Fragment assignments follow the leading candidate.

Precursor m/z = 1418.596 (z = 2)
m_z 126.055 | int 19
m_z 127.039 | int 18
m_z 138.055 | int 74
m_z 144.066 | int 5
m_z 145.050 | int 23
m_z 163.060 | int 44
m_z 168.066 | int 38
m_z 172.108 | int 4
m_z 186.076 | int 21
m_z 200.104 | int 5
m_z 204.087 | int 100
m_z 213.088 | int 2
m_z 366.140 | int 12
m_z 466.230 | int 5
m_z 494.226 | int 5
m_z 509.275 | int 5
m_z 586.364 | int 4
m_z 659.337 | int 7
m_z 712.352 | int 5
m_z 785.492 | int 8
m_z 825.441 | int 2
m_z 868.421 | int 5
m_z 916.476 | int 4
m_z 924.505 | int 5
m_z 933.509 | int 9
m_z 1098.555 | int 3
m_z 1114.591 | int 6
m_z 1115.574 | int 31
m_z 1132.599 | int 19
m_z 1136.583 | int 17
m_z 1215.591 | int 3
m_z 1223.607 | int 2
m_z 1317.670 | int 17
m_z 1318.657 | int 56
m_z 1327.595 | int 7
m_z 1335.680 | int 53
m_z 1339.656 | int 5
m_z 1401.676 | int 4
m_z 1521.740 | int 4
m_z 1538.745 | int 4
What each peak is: 509.275 y4, 933.509 y8, 200.104 b2 +QA, 916.476 y8-NH3, 494.226 b5-NH3, 868.421 b8-NH3, 172.108 a2, 138.055 oxonium HexNAc fragment, 144.066 oxonium HexNAc fragment, 168.066 oxonium HexNAc-2H2O, 186.076 oxonium HexNAc-H2O, 204.087 oxonium HexNAc, 366.140 oxonium HexHexNAc, 1132.599 Y0, 1335.680 Y1, 1538.745 Y2, 213.088 PD internal
First choice: QAPDVLN[Glycan:HexNAc2Hex8]FTK selected as M+1
Estimated probability: 90%
Also possible: none
Modified residues: an N-glycan of composition HexNAc2Hex8 on N7; Chemical formula: C115H187N15O66; Monoisotopic mass: 2834.1738 Da; Species: Mus musculus; Residues whose order the peaks leave open: Q1-A2, P3-L6, N7-K10

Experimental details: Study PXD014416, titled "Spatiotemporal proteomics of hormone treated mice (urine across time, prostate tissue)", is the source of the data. The sample was obtained from Mus musculus. Sample details: material: prostate; treatment: untreated; time: 8 weeks. Cleavage enzyme: trypsin. Tandem mass spectra were obtained on Q Exactive by means of HCD fragmentation.